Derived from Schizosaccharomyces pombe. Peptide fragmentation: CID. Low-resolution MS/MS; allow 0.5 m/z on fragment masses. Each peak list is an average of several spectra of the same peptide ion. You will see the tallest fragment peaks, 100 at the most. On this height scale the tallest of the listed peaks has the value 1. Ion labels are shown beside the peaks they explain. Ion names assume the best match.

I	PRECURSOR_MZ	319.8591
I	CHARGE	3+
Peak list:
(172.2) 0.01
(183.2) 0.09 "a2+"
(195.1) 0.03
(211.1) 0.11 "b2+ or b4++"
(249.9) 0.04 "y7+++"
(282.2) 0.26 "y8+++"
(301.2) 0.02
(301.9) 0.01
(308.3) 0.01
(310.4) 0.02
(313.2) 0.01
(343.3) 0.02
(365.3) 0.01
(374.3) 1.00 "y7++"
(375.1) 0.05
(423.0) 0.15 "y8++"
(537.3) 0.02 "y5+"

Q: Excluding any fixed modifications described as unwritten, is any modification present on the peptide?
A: No.

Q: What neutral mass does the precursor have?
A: Subtract 1.00728 from the m/z and multiply the result by 3: 956.555 Da.

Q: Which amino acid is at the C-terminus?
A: That is arginine (R).

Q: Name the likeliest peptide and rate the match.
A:
* LPPIGHPAR, near certain, 99%

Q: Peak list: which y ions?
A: y5, y7 and y8.

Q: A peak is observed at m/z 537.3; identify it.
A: m/z 537.3, ion y5+, the last 5 residues (GHPAR), charge 1+.